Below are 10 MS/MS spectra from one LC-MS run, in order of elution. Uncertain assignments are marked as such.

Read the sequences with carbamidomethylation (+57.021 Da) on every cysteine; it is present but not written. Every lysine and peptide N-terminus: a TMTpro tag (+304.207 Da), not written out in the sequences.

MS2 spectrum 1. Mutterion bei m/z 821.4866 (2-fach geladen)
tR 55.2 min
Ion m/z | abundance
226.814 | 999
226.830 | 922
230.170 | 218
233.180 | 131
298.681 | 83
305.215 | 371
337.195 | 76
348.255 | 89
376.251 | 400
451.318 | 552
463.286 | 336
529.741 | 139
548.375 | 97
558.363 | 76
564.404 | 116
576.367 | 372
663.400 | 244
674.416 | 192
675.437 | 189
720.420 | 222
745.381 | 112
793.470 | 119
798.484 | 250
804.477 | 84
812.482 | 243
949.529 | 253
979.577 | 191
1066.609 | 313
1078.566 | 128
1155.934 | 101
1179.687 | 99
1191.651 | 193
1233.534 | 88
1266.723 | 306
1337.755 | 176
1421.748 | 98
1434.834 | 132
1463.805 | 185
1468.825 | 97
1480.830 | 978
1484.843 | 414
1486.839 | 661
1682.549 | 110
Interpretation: ASLSGTQT(fo)IK (prob. 90%)
Mods: formylation on T8
Intensity explained: 44%
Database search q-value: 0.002
Observed mass: 1640.959 Da
Fragment matches:
305.22  intact tag
348.26  a1
376.25  b1
451.32  y1
463.29  b2
548.38  a3
558.36  b3-H2O
564.40  y2
576.37  b3
663.40  b4
675.44  y3-H2O
720.42  b5
804.48  y4-NH3
812.48  precursor-H2O^2
949.53  b7
979.58  y6
1066.61  y7
1078.57  b8
1179.69  y8
1191.65  b9
1266.72  y9

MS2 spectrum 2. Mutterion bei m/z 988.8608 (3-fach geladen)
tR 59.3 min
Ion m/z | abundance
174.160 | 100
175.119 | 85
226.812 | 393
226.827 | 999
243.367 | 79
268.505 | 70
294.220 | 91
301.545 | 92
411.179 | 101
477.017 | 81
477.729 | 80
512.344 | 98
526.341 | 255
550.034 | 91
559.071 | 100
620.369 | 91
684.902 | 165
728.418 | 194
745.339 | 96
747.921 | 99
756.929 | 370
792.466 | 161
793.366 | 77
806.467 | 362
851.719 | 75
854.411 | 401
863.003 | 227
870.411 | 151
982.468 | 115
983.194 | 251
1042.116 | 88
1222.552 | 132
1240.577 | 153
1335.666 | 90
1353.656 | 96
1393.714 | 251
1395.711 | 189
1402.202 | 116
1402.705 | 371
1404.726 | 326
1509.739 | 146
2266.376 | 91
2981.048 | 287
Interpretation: no reliable match
Observed mass: 2963.561 Da

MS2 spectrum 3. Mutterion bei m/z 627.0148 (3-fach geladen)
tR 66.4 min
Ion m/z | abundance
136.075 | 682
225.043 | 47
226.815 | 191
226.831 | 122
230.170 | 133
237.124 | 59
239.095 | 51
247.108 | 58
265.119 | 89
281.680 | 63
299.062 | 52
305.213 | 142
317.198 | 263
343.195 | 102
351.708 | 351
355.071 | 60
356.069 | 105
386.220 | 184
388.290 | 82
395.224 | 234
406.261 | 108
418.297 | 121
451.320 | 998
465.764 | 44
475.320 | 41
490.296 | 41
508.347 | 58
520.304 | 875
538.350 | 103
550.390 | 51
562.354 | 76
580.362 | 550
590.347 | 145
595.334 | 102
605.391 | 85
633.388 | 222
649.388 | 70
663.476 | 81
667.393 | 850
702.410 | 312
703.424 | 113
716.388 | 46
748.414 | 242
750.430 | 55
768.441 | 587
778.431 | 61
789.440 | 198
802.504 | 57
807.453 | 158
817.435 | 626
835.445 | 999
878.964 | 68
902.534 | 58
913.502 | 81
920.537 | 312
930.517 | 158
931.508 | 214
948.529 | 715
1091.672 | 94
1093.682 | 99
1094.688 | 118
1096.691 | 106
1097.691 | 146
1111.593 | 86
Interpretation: TNLS(fo)SLYTSEK (prob. 65%); TNLSS(fo)LYTSEK (prob. 25%)
The peaks do not settle the modification site.
Observed mass: 1878.023 Da
Fragment matches (top candidate):
136.08  immonium Y
237.12  internal YT-CO
247.11  internal YT-H2O
265.12  internal YT
281.68  y2-H2O^2
305.21  intact tag
406.26  b1
451.32  y1
520.30  b2
562.35  y2-H2O
580.36  y2
605.39  a3
633.39  b3
649.39  y3-H2O
667.39  y3
748.41  b4
750.43  y4-H2O
768.44  y4
807.45  a5
817.44  b5-H2O
835.45  b5
913.50  y5-H2O
920.54  a6
930.52  b6-H2O
931.51  y5
948.53  b6
1111.59  b7

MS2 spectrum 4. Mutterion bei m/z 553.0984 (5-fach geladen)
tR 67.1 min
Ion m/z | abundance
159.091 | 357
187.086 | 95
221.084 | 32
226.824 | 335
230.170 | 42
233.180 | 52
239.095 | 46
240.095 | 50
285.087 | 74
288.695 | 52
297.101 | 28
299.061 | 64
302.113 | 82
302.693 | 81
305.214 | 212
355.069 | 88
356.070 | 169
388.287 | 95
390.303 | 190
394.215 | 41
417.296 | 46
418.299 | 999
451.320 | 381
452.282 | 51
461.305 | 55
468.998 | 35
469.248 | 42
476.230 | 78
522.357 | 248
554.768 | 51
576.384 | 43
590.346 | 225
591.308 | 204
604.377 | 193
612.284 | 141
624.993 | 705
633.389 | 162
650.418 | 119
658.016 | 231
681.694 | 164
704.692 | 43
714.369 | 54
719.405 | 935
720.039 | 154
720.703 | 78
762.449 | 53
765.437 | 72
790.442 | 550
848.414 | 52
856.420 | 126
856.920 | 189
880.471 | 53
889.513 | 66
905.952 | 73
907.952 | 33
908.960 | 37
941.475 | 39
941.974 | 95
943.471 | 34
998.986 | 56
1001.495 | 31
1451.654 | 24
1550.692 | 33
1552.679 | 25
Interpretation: LWDAVTGQHDKDDQAK plus a sodium ion in place of a proton (+21.982 Da), site not determined (prob. 90%)
Observed mass: 2760.456 Da
Fragment matches:
159.09  immonium W
302.11  internal WD
305.21  intact tag
390.30  a1
418.30  b1
451.32  y1
522.36  y2
576.38  a2
591.31  y10^3
604.38  b2
624.99  y11^3
633.39  y3-NH3
650.42  y3
658.02  y12^3
681.69  y13^3
704.69  b13^3
714.37  b10^2
719.41  b3
720.04  y14^3
762.45  a4
765.44  y4
790.44  b4
889.51  b5

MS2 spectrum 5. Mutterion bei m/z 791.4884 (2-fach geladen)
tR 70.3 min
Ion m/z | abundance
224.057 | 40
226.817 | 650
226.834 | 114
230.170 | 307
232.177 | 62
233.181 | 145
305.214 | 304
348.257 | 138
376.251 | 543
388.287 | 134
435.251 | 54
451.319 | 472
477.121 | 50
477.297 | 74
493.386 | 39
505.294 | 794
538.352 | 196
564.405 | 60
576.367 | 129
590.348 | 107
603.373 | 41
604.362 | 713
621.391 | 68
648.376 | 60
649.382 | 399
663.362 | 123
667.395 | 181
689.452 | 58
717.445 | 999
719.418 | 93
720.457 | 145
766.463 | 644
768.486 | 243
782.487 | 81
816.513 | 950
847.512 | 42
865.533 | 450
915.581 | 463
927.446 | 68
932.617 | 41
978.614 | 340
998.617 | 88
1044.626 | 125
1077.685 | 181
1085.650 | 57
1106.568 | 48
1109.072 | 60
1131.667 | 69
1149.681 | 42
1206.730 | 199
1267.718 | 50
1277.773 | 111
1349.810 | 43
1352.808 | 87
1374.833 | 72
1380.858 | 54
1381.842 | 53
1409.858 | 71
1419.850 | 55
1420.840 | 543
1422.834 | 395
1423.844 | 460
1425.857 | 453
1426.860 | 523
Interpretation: AEVLVVT(fo)SK (prob. 90%)
Mods: formylation on T7
Intensity explained: 59%
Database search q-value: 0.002
Observed mass: 1580.962 Da
Fragment matches:
305.21  intact tag
348.26  a1
376.25  b1
451.32  y1
477.30  a2
505.29  b2
538.35  y2
576.37  a3
604.36  b3
649.38  y3-H2O
667.40  y3
689.45  a4
717.45  b4
766.46  y4
782.49  precursor-H2O^2
816.51  b5
865.53  y5
915.58  b6
978.61  y6
1044.63  b7
1077.69  y7
1131.67  b8
1206.73  y8

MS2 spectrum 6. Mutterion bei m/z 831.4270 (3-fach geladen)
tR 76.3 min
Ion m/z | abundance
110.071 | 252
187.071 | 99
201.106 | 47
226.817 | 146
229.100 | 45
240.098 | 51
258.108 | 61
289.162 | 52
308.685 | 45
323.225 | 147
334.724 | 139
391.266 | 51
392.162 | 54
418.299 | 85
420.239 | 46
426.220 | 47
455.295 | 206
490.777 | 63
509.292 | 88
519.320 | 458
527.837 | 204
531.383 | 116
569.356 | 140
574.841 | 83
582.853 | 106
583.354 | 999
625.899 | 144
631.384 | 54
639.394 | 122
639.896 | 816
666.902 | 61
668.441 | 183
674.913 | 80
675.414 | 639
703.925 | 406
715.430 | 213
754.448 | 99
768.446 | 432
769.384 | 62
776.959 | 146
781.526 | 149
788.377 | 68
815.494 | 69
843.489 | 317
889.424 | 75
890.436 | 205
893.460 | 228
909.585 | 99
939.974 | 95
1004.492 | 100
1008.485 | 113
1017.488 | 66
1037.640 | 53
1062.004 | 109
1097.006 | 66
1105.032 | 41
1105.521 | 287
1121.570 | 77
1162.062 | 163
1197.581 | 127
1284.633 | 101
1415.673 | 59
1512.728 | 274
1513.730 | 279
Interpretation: S(fo)VPVQHPMYIDGQFVTWR (prob. 90%)
Mods: formylation on S1
Intensity explained: 21%
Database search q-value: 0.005
Observed mass: 2491.259 Da
Fragment matches:
110.07  immonium H
420.24  b1
490.78  b6^2
715.43  b4
815.49  a5
843.49  b5
889.42  y14^2
893.46  y7
1008.49  y8
1121.57  y9
1284.63  y10
1415.67  y11
1512.73  y12
1513.73  y12 iso1

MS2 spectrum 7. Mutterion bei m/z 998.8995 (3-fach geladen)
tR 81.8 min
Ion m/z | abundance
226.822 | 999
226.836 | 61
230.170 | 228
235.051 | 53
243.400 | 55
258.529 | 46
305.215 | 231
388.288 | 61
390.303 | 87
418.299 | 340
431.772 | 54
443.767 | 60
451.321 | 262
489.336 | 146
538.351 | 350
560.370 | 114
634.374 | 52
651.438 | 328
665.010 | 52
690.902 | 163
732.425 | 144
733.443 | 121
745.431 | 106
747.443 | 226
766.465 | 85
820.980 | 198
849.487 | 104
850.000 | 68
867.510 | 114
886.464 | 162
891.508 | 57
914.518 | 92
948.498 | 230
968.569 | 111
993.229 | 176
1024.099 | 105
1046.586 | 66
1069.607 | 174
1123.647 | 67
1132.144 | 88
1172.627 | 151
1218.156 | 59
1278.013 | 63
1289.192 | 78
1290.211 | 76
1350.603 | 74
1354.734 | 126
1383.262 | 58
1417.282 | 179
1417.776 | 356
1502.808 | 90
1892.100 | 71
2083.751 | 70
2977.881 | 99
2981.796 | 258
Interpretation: LAAGDTDKLFGT(fo)VTTTDISK (prob. 85%)
Mods: formylation on T12
Intensity explained: 52%
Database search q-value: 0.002
Observed mass: 2993.677 Da
Fragment matches:
305.22  intact tag
390.30  a1
418.30  b1
451.32  y1
489.34  b2
538.35  y2
560.37  b3
651.44  y3
690.90  b8^2
732.43  b5
747.44  b9^2
766.47  y4
820.98  b10^2
849.49  b11^2
867.51  y5
948.50  b7
968.57  y6
993.23  precursor-NH3^3
1024.10  y13^2
1069.61  y7
1132.14  y15^2
1172.63  b17^2
1218.16  y17^2
1289.19  y19^2
1354.73  y10

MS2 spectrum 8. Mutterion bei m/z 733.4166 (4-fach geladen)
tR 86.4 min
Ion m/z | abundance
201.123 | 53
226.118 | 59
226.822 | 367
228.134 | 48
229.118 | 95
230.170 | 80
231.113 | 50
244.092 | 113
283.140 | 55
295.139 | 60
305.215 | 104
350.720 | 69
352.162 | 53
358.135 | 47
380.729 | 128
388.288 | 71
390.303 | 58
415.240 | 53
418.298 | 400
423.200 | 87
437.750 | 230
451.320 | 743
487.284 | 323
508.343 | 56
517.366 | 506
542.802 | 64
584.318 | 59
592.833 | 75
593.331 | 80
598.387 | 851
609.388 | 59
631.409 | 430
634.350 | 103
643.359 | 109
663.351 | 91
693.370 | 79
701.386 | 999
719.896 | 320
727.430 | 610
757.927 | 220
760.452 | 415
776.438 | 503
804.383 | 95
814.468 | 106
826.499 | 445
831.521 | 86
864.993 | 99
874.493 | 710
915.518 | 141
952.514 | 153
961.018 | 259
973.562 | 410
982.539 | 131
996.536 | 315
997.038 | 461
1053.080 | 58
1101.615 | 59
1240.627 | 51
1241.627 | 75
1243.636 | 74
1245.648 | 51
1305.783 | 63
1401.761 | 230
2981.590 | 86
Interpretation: no confident match
Observed mass: 2929.637 Da

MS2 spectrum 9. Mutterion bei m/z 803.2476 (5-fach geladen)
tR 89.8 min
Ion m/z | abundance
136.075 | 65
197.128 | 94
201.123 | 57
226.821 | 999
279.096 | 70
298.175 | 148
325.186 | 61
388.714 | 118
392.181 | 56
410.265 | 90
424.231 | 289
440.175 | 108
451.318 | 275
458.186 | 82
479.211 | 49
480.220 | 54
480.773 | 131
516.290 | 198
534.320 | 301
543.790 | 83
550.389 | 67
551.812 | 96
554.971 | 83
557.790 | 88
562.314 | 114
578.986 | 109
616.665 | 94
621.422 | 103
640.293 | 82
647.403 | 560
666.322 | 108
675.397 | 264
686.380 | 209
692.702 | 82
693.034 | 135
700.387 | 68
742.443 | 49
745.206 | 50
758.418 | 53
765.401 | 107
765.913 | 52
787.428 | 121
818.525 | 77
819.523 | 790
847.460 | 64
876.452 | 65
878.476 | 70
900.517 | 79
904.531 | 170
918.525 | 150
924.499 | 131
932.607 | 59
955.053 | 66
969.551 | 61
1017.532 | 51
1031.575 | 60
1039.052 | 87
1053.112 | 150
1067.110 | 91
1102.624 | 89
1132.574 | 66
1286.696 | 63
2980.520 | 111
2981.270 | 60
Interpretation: no peptide assigned
Observed mass: 4011.202 Da

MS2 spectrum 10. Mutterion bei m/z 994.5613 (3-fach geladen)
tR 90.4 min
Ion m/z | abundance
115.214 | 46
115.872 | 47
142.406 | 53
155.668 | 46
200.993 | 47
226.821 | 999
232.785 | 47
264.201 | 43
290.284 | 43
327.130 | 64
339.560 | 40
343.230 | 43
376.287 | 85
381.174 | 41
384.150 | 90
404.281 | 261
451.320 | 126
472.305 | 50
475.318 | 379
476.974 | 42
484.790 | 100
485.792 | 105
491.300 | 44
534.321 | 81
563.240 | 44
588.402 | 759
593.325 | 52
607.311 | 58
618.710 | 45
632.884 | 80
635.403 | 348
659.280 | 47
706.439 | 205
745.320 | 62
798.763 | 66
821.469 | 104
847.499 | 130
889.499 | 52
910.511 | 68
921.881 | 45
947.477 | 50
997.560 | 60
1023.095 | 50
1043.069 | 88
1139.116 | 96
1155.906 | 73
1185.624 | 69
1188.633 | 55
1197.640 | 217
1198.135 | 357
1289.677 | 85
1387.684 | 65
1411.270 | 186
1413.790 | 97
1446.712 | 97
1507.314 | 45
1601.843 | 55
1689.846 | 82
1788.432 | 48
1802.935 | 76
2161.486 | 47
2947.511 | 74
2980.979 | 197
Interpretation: VALPPDAVLTVTLSDASLADAPSK and a sodium ion in place of a proton (+21.982 Da), position not fixed by the fragments (prob. 40%)
Observed mass: 2980.662 Da
Fragment matches:
376.29  a1
381.17  internal PPDA
404.28  b1
451.32  y1
475.32  b2
588.40  b3
593.33  y9^2
635.40  y3
706.44  y4
798.76  y21^3
1043.07  y18^2
1185.62  y9
1188.63  y21-H2O^2
1197.64  y21^2
1198.14  y21^2 iso1
1289.68  y23^2
1387.68  y11
1601.84  y13

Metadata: Protease used: trypsin. Run on Orbitrap Fusion Lumos.